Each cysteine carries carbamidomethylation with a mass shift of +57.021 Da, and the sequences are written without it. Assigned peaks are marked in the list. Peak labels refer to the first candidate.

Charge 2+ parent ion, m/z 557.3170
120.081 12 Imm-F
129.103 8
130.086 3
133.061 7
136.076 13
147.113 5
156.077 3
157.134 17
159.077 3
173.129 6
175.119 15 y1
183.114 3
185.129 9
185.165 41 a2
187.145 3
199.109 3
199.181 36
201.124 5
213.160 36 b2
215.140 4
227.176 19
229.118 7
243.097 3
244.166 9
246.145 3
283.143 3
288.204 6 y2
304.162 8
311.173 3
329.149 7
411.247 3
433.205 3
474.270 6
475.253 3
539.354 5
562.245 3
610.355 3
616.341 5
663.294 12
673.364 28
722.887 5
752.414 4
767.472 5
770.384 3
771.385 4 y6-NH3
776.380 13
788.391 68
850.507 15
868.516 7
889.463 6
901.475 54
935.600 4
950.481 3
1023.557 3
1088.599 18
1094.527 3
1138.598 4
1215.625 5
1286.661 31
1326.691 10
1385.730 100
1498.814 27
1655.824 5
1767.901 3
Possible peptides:
1) VIIFDHTIR, probability 60%
2) other, probability 40%
Precursor neutral mass: 1112.619 Da

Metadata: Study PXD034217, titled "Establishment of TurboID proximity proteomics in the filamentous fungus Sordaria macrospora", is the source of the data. The sample was taken from Sordaria macrospora. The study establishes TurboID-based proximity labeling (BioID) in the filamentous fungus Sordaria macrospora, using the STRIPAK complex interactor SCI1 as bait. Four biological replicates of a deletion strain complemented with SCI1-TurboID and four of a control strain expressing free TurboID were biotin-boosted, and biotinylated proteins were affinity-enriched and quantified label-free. The protease used was trypsin. The instrument used was Q Exactive HF. Fragment peaks have been charge-reduced to 1+ wherever their charge could be determined.